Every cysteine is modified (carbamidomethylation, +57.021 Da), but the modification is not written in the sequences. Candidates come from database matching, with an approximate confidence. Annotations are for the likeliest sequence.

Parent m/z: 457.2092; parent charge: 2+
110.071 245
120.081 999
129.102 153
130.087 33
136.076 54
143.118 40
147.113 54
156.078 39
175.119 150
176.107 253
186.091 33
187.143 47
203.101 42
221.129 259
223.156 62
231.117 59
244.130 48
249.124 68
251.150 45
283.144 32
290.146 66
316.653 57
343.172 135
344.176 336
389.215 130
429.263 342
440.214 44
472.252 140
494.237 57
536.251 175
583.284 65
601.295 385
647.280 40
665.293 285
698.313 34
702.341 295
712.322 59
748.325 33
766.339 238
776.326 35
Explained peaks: Imm-F at 120.081 | y1 at 175.119 | a2 at 221.129 | b2 at 249.124 | y2 at 290.146 | y3 at 389.215 | y4-CH4SO at 472.252 | y4 at 536.251 | y5-CH4SO at 601.295 | y5-H2O at 647.280 | y5 at 665.293 | y6-CH4SO at 702.341 | y6-H2O at 748.325 | y6 at 766.339
Putative peptide: FTEM[+15.9949]VDR, probability 99%
Precursor mass error: +3.0 ppm | Share of listed intensity explained: 58% | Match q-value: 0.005 | Residues whose order the peaks leave open: none

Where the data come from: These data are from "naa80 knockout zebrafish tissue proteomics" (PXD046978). This one is from Danio rerio. Sample details: material: gut; genotype: wild type. Digestion: trypsin. Fragment spectra were generated by HCD and measured on Orbitrap Exploris 480.